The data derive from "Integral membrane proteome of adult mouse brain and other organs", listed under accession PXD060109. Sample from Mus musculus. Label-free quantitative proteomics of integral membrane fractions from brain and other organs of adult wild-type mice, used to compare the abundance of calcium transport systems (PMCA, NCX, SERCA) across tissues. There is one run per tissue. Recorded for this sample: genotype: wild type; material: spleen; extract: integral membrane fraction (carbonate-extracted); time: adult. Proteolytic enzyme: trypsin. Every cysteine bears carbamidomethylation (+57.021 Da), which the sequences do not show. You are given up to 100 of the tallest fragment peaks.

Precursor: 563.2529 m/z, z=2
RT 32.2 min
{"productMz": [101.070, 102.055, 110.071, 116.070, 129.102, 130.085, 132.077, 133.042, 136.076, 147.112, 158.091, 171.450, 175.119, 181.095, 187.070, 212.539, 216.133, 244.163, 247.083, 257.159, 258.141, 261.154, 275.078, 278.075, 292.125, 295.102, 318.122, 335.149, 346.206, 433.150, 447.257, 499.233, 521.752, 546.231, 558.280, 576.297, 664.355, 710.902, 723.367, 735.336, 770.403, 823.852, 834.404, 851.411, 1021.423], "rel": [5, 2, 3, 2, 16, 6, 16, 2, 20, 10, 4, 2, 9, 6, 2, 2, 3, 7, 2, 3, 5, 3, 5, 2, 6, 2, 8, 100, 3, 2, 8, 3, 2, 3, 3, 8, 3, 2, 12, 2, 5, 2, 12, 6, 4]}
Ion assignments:
147.112 → y1 +K
346.206 → y3 +AQ
447.257 → y4 +T
576.297 → y5 +E
723.367 → y6 +F
851.411 → y7 +Q
275.078 → b2 +NC
129.102 → y1-18
130.085 → y1-17
257.159 → y2-18
258.141 → y2-17
558.280 → y5-18
834.404 → y7-17
247.083 → a2
101.070 → Imm-Q
102.055 → Imm-E
133.042 → Imm-C(cam)
First choice: NCQFETAQK
Assignment confidence: confident, 99%
Not ruled out: none close
Molecular formula: C46H72N14O17S
Monoisotopic mass: 1124.4921 Da
Precursor mass error: -0.7 ppm
Matched intensity: 33%
Backbone bonds with an ion: 6 of 8
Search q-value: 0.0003
Protein match: Disintegrin and metalloproteinase domain-containing protein 17 (Adam17, Q9Z0F8)
Location: 524-532
Observed mass: 1124.491 Da